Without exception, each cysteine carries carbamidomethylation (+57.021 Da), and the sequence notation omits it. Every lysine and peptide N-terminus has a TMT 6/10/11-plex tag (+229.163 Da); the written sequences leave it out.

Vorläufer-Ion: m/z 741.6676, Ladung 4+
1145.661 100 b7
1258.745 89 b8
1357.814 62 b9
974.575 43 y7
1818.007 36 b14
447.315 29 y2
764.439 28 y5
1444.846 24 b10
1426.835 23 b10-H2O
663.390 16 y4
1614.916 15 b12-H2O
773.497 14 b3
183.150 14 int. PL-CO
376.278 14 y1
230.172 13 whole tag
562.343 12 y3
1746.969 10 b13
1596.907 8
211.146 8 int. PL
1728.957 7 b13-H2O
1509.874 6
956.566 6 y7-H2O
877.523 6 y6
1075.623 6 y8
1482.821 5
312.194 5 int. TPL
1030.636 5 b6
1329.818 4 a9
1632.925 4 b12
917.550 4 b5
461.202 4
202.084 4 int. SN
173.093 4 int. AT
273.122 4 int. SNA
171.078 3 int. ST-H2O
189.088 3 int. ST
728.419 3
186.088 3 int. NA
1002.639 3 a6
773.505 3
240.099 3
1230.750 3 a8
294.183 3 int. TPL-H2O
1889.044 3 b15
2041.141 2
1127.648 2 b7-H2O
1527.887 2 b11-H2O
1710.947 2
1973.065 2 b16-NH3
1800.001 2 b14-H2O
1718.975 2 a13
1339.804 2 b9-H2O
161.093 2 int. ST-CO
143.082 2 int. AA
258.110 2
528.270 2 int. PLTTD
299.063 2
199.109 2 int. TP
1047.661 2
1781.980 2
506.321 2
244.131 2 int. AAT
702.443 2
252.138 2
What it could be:
* KADGSLDLVSTSNAATPLTTDAK	firm
Modified residues: only the fixed ones; Calculated monoisotopic mass: 2962.6431 Da; Precursor error: -0.6 ppm; Bond coverage: 18 of 22; Precursor neutral mass: 2962.641 Da

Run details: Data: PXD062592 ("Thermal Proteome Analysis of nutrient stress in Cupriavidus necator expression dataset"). Organism(s): Cupriavidus necator H16. Cells lysed in urea or heated over a 30–100 °C gradient then lysed; tryptic digestion, TMT-10plex labelling for thermal profiling; nano-LC C18, 300 min gradient; Q Exactive positive mode, top-12 DDA HCD; MaxQuant search. Experimental condition: strain: H16; material: cells. The proteins had been digested by trypsin. Recorded on Q Exactive. Multiply charged fragments may be listed at their singly charged m/z, since the data were charge-deconvoluted.